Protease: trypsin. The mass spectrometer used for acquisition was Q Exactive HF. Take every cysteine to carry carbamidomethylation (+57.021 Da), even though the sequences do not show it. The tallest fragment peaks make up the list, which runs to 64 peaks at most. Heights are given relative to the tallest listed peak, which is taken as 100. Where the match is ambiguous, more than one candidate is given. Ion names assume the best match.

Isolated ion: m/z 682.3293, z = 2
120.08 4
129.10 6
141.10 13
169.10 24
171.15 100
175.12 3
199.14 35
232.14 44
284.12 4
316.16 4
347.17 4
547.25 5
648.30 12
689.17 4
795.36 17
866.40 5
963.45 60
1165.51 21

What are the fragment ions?
175.12 y1 +R, 232.14 y2 +G, 347.17 y3 +D, 547.25 y5 +AE, 648.30 y6 +T, 795.36 y7 +F, 866.40 y8 +A, 963.45 y9 +P, 1165.51 y11 +SD, 199.14 b2 +VV, 171.15 a2, 141.10 int. PA-CO, 169.10 int. PA, 284.12 int. DPA, 316.16 int. PAF, 120.08 Imm-F

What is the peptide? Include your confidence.
VVSDPAFTAEDGR
P(correct): 99%
Next best: -

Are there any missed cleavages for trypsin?
The peptide contains none.

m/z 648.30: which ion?
m/z 648.30 represents y6, namely the last 6 residues (TAEDGR), charge 1+.